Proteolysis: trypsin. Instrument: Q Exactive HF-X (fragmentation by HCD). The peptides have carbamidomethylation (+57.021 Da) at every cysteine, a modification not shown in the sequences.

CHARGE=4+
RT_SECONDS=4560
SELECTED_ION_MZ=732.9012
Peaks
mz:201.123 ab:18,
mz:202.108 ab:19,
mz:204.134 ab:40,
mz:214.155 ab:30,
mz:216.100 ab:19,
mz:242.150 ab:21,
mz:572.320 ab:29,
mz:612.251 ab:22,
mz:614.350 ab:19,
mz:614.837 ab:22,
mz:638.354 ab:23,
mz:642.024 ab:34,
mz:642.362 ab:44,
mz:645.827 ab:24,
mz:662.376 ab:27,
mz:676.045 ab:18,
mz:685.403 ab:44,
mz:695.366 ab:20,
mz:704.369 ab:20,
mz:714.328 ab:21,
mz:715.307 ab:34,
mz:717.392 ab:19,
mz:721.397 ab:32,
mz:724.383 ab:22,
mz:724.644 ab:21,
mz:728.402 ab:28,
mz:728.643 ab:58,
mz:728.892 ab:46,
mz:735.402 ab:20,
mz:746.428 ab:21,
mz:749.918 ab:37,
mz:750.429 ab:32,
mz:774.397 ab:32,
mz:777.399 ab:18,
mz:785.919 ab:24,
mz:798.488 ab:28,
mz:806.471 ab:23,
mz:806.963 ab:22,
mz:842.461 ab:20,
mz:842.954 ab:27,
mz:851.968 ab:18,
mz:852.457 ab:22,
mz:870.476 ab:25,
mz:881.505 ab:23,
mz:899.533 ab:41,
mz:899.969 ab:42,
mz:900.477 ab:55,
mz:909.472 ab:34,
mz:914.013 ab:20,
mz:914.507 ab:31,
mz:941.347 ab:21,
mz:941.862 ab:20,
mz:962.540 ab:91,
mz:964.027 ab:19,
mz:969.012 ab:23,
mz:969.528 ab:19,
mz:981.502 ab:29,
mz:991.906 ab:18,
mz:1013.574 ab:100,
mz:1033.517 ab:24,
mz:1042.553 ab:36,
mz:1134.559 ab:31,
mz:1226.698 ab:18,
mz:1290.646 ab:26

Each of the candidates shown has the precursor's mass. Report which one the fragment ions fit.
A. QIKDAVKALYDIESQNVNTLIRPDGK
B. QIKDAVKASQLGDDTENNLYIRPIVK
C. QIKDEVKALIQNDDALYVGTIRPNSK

A - QIKDAVKALYDIESQNVNTLIRPDGK. The b and y ion matches total 14 for A, 2 for B and 2 for C.

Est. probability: 99%
Identified fragments: 1013.57 is y9; 728.64 is parent-NH3 4+; 900.48 is b16-NH3 2+; 728.89 is parent-NH3 4+ isotope; 685.40 is y6; 899.97 is y16 2+; 899.53 is y8; 204.13 is y2; 721.40 is y13 2+; 214.16 is a2; 572.32 is y5; 981.50 is y17 2+; 798.49 is y7; 728.40 is parent-H2O 4+; 842.95 is b15-H2O 2+; 785.92 is y14 2+; 638.35 is b6-NH3; 614.84 is b11-NH3 2+; 242.15 is b2; 735.40 is b13-H2O 2+; 842.46 is y15 2+; 216.10 is int SQ; 614.35 is b11-H2O 2+; 777.40 is y14-NH3 2+; 851.97 is b15 2+; 1226.70 is y11